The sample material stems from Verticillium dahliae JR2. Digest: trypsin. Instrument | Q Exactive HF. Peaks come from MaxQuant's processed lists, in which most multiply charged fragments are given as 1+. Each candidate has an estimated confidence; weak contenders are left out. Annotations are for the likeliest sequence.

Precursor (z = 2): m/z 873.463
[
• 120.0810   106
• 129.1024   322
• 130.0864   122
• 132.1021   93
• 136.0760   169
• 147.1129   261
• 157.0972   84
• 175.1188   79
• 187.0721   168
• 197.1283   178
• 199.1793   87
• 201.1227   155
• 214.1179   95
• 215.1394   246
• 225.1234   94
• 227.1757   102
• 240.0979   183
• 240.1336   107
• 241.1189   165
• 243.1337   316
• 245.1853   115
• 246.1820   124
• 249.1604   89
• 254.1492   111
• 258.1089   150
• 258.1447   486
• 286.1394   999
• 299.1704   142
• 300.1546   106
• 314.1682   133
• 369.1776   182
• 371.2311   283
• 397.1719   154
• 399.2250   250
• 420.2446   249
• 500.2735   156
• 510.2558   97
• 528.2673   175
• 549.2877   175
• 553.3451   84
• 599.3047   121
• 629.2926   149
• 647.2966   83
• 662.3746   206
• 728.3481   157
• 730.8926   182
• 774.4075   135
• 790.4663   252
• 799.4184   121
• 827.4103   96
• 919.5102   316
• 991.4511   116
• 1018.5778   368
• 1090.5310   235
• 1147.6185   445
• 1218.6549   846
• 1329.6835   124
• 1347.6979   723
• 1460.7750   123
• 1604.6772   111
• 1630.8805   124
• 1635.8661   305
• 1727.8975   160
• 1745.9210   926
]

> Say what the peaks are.
y1 +K 147.11; y2 +V 246.18; y4 +SS 420.24; y5 +E 549.29; y6 +L 662.37; y7 +K 790.47; y8 +E 919.51; y9 +V 1018.58; y10 +E 1147.62; y11 +A 1218.65; y12 +E 1347.70; y13 +L 1460.78; y13^2+ 730.89; y15 +GL 1630.88; b3 +N(+0.98)GL 286.14; b4 +L 399.23; b5 +E 528.27; b6 +A 599.30; b7 +E 728.35; b8 +V 827.41; y1-H2O 129.10; y1-NH3 130.09; y12-H2O 1329.68; b5-H2O 510.26; a3 258.14; a4 371.23; a5 500.27; a8 799.42; precursor 1745.92; int. LL-CO 199.18; int. LE-CO 215.14; int. LE-H2O 225.12; int. LL 227.18; int. LE 243.13; int. AEV 300.15; int. LEA 314.17

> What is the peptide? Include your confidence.
N(+0.98)GLLEAEVEKLESSVK [98%]